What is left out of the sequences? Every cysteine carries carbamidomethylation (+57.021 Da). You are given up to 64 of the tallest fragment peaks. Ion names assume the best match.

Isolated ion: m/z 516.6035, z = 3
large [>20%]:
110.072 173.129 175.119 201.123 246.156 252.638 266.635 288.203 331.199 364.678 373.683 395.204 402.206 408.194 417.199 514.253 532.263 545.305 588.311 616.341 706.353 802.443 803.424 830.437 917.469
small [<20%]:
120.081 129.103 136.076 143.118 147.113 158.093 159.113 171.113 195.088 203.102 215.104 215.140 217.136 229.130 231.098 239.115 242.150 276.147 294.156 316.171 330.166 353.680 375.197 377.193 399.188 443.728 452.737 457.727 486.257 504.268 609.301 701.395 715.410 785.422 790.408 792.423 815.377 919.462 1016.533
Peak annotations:
175.12	y1 +R
246.16	y2 +A
375.20	y3 +E
545.31	y5 +GL
616.34	y6 +A
715.41	y7 +V
802.44	y8 +S
917.47	y9 +D
1016.53	y10 +V
239.12	b2 +HT
395.20	b4 +VG
532.26	b5 +H
266.64	b5²⁺
316.17	b6²⁺ +V
373.68	b7²⁺ +D
417.20	b8²⁺ +S
158.09	y1-NH3
229.13	y2-NH3
785.42	y8-NH3
377.19	b4-H2O
514.25	b5-H2O
364.68	b7-H2O²⁺
815.38	b8-H2O
408.19	b8-H2O²⁺
457.73	b9-H2O²⁺
504.27	a5
143.12	internal VA-CO
171.11	internal VA
173.13	internal TV-CO
195.09	internal GH
201.12	internal TV
215.10	internal VD
242.15	internal AGL
294.16	internal VGH
110.07	imm. H
Leading candidate: HTVGHVDSVAGLEAR
P(correct): 0.99
Precursor error: +2.2 ppm
Bonds covered: 11 of 14
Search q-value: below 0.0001
Measured neutral mass: 1546.789 Da

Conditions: The enzyme used for digestion was trypsin. The spectra were recorded with HCD fragmentation.